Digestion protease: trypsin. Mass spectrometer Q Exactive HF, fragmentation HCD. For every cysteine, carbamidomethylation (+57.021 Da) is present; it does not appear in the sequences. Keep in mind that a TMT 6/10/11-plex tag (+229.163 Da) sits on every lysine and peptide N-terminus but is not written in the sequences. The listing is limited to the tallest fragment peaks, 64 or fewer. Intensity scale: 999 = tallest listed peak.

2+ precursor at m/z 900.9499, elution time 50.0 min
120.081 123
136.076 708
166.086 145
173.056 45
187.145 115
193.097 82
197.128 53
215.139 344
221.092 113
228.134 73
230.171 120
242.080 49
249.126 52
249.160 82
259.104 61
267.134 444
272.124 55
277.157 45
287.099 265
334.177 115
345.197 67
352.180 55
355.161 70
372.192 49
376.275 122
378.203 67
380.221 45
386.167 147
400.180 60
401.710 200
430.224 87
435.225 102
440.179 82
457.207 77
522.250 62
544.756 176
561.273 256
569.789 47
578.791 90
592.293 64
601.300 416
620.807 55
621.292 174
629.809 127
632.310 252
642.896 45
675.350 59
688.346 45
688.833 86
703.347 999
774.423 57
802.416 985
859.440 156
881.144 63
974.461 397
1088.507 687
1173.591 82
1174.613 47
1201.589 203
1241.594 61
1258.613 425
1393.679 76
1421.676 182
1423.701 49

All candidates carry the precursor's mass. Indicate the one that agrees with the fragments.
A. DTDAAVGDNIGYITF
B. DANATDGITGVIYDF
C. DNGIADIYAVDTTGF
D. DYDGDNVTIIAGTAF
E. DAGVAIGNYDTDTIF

Answer: A

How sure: near certain
Fragment assignments: 166.086 (y(1)+); 267.134 (y(2)+); 380.221 (y(3)+); 345.197 (b(1)+); 561.273 (b(3)+); 632.310 (b(4)+); 703.347 (b(5)+); 802.416 (b(6)+); 859.440 (b(7)+); 974.461 (b(8)+); 1088.507 (b(9)+); 1201.589 (b(10)+); 1258.613 (b(11)+); 1421.676 (b(12)+); 249.126 (y(2)-H2O+); 1241.594 (b(11)-NH3+); 675.350 (a(5)+); 774.423 (a(6)+); 1173.591 (a(10)+); 1393.679 (a(12)+); 173.056 (int(GD)); 187.145 (int(IT-CO)); 193.097 (int(GY-CO)); 197.128 (int(IT-H2O)); 215.139 (int(IT)); 221.092 (int(GY)); 228.134 (int(NI)); 249.160 (int(YI-CO)); 272.124 (int(VGD)); 277.157 (int(YI)); 287.099 (int(GDN)); 334.177 (int(IGY)); 378.203 (int(YIT)); 386.167 (int(VGDN)); 400.180 (int(GDNI)); 435.225 (int(GYIT)); 120.081 (imm F); 136.076 (imm Y); 230.171 (whole tag)